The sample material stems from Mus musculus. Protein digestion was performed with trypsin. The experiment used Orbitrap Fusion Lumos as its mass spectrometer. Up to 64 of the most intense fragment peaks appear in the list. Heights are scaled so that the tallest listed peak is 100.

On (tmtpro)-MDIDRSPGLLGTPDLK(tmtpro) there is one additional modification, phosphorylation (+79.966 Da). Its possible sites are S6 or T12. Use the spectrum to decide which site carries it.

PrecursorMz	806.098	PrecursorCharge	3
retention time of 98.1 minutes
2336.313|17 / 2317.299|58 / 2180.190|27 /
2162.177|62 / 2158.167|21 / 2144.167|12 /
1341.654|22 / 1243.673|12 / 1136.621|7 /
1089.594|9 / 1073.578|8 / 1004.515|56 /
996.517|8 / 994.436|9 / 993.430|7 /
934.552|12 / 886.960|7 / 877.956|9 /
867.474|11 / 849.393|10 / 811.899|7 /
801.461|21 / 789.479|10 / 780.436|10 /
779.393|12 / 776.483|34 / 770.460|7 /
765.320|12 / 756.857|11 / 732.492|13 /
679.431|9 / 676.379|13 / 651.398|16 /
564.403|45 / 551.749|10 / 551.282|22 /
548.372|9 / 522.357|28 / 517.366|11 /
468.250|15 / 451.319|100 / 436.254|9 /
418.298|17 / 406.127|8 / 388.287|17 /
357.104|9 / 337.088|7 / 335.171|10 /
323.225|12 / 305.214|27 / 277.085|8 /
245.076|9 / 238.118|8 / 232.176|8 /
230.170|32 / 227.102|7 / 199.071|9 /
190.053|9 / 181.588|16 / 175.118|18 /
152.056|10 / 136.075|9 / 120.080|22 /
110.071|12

The site turns out to be S6: (tmtpro)-MDIDRS(ph)PGLLGTPDLK(tmtpro). Take b6++ at 551.749 and y6 at 934.552: this evidence fits S6 and not T12.

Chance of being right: 99%
Labelled peaks:
cleaved tag 305.21
b1 436.25
y1 451.32
b5++ 468.25
b2 551.28
b6++ 551.75
y2 564.40
y3 679.43
y12-H3PO4++ 770.46
y4 776.48
b4 779.39
b12-H2O++ 811.90
b14-H3PO4++ 877.96
y6 934.55
b6-H3PO4 1004.52